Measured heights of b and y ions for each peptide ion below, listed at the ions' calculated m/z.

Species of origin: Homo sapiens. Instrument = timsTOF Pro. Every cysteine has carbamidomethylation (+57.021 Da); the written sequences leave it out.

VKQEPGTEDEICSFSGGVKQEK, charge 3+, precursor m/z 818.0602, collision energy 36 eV
[276.155] 31 <y2>
[356.229] 44 <b3>
[435.222] 51 <b8++>
[485.272] 72 <b4>
[532.309] 39 <y4>
[533.780] 70 <y10++>
[557.257] 100 <b10++>
[631.377] 60 <y5>
[693.814] 37 <b12++>
[740.394] 35 <b7>
[832.452] 40 <y8>
[869.436] 27 <b8>
[911.402] 92 <b17++>
[979.521] 28 <y9>
[984.454] 36 <y18++>
[984.463] 25 <b9>
[1048.976] 83 <y19++>
[1066.553] 22 <y10>
[1113.005] 61 <y20++>
[1113.506] 19 <b10>
[1153.534] 21 <b21++>
[1226.583] 31 <y11>
[1226.590] 40 <b11>

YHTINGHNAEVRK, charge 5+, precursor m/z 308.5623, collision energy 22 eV
[301.130] 45 <b2>
[402.177] 65 <b3>
[402.282] 100 <y3>
[602.362] 62 <y5>
[716.405] 45 <y6>

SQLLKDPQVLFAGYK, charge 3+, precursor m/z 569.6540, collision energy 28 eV
[216.098] 4 <b2>
[310.176] 20 <y2>
[329.182] 29 <b3>
[343.198] 11 <b6++>
[349.697] 9 <y6++>
[367.198] 7 <y3>
[391.724] 9 <b7++>
[399.231] 9 <y7++>
[438.235] 28 <y4>
[442.266] 12 <b4>
[455.753] 26 <b8++>
[463.261] 8 <y8++>
[505.287] 13 <b9++>
[511.787] 13 <y9++>
[561.830] 5 <b10++>
[569.301] 8 <y10++>
[570.361] 5 <b5>
[585.303] 84 <y5>
[633.348] 35 <y11++>
[635.364] 7 <b11++>
[685.388] 26 <b6>
[689.890] 28 <y12++>
[698.387] 100 <y6>
[699.393] 47 <b13++>
[746.432] 49 <y13++>
[782.441] 13 <b7>
[797.456] 49 <y7>
[810.461] 9 <y14++>
[910.499] 23 <b8>
[925.514] 7 <y8>
[1009.568] 11 <b9>
[1022.567] 22 <y9>
[1122.652] 8 <b10>
[1137.594] 16 <y10>
[1265.689] 8 <y11>
[1378.773] 2 <y12>

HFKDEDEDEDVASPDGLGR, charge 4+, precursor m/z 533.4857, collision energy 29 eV
[232.140] 41 <y2>
[285.135] 43 <b2>
[307.666] 35 <y6++>
[345.224] 19 <y3>
[402.246] 48 <y4>
[451.188] 53 <b7++>
[508.701] 42 <b8++>
[517.273] 57 <y5>
[528.257] 32 <b4>
[573.223] 30 <b9++>
[614.326] 100 <y6>
[630.736] 83 <b10++>
[680.270] 9 <b11++>
[701.358] 30 <y7>
[715.789] 44 <b12++>
[772.326] 22 <b6>
[772.395] 24 <y8>
[901.369] 10 <b7>
[1016.396] 30 <b8>
[1260.465] 16 <b10>

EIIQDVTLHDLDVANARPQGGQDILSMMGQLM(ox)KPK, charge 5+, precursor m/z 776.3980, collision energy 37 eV
[243.134] 34 <b2>
[372.261] 45 <y3>
[474.754] 84 <y8++>
[519.296] 100 <y4>
[540.274] 32 <y9++>
[583.790] 82 <y10++>
[632.380] 52 <y5>
[696.854] 77 <b12++>
[696.874] 56 <y12++>
[698.372] 41 <b6>
[760.439] 6 <y6>
[781.907] 50 <b14++>
[817.460] 38 <y7>
[846.928] 42 <y15++>
[948.501] 6 <y8>
[1001.024] 32 <b18++>
[1065.053] 49 <b19++>
[1079.541] 63 <y9>
[1166.573] 44 <y10>
[1279.657] 39 <y11>

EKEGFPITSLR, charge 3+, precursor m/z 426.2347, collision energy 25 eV
[444.209] 25 <b4>
[476.283] 100 <y4>
[589.367] 34 <y5>
[591.277] 80 <b5>
[686.420] 45 <y6>
[688.330] 88 <b6>

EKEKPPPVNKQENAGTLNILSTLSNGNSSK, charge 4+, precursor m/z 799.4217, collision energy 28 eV
[321.177] 45 <y3>
[355.198] 38 <b6++>
[387.187] 31 <b3>
[435.220] 18 <y4>
[492.241] 8 <y5>
[497.744] 9 <y10++>
[515.282] 19 <b4>
[554.286] 27 <y11++>
[606.284] 51 <y6>
[612.335] 22 <b5>
[667.849] 45 <y13++>
[693.316] 68 <y7>
[709.388] 19 <b6>
[795.418] 100 <b14++>
[806.400] 24 <y8>
[806.441] 36 <b7>
[823.928] 20 <b15++>
[874.452] 25 <b16++>
[907.448] 12 <y9>
[930.994] 33 <b17++>
[988.016] 22 <b18++>
[994.480] 25 <y10>
[1044.558] 42 <b19++>
[1101.100] 14 <b20++>
[1107.564] 18 <y11>
[1334.691] 7 <y13>

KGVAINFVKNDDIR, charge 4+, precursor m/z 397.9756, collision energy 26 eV
[288.203] 57 <y2>
[356.229] 73 <b4>
[403.230] 100 <y3>
[518.257] 61 <y4>
[632.300] 48 <y5>
[760.395] 56 <y6>

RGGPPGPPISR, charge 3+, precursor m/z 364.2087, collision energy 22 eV
[368.204] 100 <b4>
[472.288] 50 <y4>
[522.278] 56 <b6>
[569.341] 61 <y5>
[626.362] 27 <y6>
[723.415] 49 <y7>

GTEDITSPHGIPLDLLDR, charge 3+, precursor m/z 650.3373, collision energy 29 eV
[288.119] 20 <b3>
[403.146] 34 <b4>
[403.230] 31 <y3>
[421.243] 72 <y7++>
[498.225] 8 <b10++>
[516.230] 16 <b5>
[516.314] 29 <y4>
[554.767] 12 <b11++>
[574.825] 24 <y10++>
[617.278] 14 <b6>
[623.351] 76 <y11++>
[631.341] 58 <y5>
[666.867] 37 <y12++>
[704.310] 19 <b7>
[717.349] 22 <b14++>
[717.391] 100 <y13++>
[744.425] 5 <y6>
[773.891] 13 <b15++>
[773.933] 76 <y14++>
[830.433] 9 <b16++>
[831.446] 96 <y15++>
[841.478] 75 <y7>
[887.947] 10 <b17++>
[895.968] 74 <y16++>
[954.562] 22 <y8>
[995.443] 4 <b10>
[1011.583] 24 <y9>
[1108.527] 7 <b11>
[1148.642] 22 <y10>
[1245.695] 14 <y11>
[1318.664] 4 <b13>
[1332.727] 8 <y12>
[1433.775] 11 <y13>

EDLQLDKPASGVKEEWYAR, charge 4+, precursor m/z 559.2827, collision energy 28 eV
[358.161] 31 <b3>
[409.219] 100 <y3>
[486.219] 29 <b4>
[569.288] 40 <y9++>
[595.299] 31 <y4>
[612.804] 47 <y10++>
[648.323] 53 <y11++>
[696.849] 39 <y12++>
[724.341] 41 <y5>
[760.896] 36 <y13++>
[818.410] 30 <y14++>
[853.384] 37 <y6>
[874.952] 30 <y15++>
[981.479] 21 <y7>
[1224.601] 5 <y10>

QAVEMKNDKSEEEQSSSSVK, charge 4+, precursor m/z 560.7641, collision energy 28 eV
[254.142] 14 <y5++>
[299.171] 15 <b3>
[333.213] 24 <y3>
[420.245] 35 <y4>
[428.214] 9 <b4>
[507.277] 52 <y5>
[555.251] 19 <y10++>
[559.254] 9 <b5>
[594.309] 100 <y6>
[695.319] 23 <b12++>
[720.328] 10 <y13++>
[722.368] 27 <y7>
[759.841] 51 <b13++>
[777.350] 24 <y14++>
[841.397] 20 <y15++>
[851.411] 19 <y8>
[906.918] 26 <y16++>
[916.419] 10 <b8>
[1044.514] 10 <b9>
[1109.496] 12 <y10>
[1196.528] 13 <y11>